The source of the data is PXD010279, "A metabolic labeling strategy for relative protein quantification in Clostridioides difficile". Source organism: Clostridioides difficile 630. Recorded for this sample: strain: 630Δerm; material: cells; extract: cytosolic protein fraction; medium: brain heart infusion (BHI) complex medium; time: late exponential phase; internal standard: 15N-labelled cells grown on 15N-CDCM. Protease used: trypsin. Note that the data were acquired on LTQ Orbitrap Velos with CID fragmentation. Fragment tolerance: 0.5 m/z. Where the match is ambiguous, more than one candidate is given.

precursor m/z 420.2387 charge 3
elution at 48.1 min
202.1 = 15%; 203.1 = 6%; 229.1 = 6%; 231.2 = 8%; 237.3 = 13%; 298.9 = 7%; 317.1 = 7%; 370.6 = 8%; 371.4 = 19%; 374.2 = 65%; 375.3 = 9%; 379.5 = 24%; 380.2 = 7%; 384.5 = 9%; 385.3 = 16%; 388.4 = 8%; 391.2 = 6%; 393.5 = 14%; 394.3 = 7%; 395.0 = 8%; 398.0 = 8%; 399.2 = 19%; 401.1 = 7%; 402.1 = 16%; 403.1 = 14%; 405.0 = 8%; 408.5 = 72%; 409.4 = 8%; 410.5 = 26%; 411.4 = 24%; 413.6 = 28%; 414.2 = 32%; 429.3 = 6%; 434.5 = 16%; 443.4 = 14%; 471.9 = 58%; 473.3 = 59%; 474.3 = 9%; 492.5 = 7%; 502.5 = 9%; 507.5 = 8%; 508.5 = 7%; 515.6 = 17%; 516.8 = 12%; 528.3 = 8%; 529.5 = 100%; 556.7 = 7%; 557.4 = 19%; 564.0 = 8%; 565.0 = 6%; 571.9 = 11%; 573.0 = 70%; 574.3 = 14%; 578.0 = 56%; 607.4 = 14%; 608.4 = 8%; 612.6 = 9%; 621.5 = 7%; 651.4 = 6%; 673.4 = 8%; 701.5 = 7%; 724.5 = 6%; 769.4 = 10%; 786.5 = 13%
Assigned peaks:
ion	m/z
y3 +INK	374.2
y4 +V	473.3
y4^2+	237.3
y6 +DI	701.5
y8^2+ +IK	471.9
y9^2+ +D	529.5
y10^2+ +S	573.0
b2 +NS	202.1
b3 +D	317.1
b6 +IKD	673.4
b7 +I	786.5
b8^2+ +V	443.4
prec-H2O^3+	414.2
y3 M+1	375.3
y4 M+1	474.3
What it could be:
1. NSDIKDIVINK	almost certain, 99%
Calculated monoisotopic mass: 1257.6929 Da
Cleavages seen: 7 of 10
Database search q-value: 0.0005
Source protein: Uncharacterized protein (CD630_27160, Q183F1)
Location: 349-359
Taxon: Clostridioides difficile
Precursor neutral mass: 1257.694 Da
Stretches of unproven order: I4-K5, I9-K11